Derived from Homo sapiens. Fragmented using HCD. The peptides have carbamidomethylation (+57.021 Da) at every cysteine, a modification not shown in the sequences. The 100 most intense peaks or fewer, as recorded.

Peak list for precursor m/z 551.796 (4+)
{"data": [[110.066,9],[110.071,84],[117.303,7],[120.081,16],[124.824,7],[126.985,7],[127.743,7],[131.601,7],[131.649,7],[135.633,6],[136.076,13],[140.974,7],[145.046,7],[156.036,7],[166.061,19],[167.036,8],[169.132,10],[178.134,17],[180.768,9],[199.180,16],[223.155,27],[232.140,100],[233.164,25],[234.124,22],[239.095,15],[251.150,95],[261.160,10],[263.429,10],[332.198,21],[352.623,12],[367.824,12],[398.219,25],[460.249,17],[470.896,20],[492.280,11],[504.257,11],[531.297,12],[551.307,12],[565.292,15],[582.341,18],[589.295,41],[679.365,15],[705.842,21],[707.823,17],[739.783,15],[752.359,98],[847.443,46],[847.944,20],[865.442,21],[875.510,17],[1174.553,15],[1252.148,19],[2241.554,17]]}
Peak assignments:
H immonium 110.071
F immonium 120.081
Y immonium 136.076
a2 223.155
y2 232.140
int. FI-CO 233.164
b2 251.150
int. FI 261.160
int. FIA 332.198
b3 398.219
y4 460.249
y12³⁺ 470.896
y15³⁺ 565.292
b5 582.341
y5 589.295
y12²⁺ 705.842
y6 752.359
y15²⁺ 847.443
y15²⁺ iso1 847.944
y7 865.442
y10 1174.553
Peptide call: LHFIALVHVDGHLYELDGR (prob. 99%)
PTMs: none
Formula: C102H154N28O27
From protein: Ubiquitin carboxyl-terminal hydrolase isozyme L3 (UCHL3, P15374)
Location: 168-186
Taxon: Homo sapiens
Observed mass: 2203.155 Da